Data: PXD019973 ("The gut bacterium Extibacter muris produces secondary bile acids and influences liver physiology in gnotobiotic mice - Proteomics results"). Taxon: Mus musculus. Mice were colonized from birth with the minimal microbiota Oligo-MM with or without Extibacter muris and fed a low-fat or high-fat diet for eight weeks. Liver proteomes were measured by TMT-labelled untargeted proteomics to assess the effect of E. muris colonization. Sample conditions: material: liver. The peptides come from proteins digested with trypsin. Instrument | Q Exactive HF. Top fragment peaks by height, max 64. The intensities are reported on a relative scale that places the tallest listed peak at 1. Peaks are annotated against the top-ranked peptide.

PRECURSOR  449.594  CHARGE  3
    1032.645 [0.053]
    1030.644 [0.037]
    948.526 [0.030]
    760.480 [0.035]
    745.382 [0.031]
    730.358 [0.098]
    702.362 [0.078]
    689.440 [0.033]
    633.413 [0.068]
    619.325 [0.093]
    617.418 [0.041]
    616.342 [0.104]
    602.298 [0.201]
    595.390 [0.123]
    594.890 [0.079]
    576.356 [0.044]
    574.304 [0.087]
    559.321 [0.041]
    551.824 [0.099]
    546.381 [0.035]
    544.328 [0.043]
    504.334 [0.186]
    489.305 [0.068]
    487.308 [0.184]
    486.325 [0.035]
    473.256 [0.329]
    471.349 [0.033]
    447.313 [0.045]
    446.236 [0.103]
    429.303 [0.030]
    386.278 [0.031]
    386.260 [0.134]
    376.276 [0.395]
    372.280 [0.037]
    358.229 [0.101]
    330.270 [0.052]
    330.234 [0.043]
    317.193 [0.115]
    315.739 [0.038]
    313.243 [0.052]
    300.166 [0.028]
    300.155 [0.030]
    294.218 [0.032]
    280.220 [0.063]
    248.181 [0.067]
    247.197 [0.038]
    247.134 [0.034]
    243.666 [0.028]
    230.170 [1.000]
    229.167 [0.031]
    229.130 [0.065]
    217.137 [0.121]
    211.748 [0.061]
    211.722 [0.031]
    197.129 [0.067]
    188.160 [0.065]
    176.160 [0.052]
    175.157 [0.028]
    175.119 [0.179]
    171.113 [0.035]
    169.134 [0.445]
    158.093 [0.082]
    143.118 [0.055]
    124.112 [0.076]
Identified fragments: 175.119 [y(1) +R]; 317.193 [y(3) +AA]; 446.236 [y(4) +E]; 559.321 [y(5) +L]; 616.342 [y(6) +G]; 745.382 [y(7) +E]; 551.824 [y(8)(2+) +K(+229.16)]; 158.093 [y(1)-NH3]; 229.130 [y(2)-NH3]; 300.166 [y(3)-NH3]; 217.137 [a(2)]; 230.170 [cleaved tag]
Putative peptide: LMK(+229.16)EGLEAAR
P(correct): 0.99
Protein: Betaine--homocysteine S-methyltransferase 1 (Bhmt, O35490); Location: 230-239; Species: Mus musculus; Residues the ladder does not order: L1-M2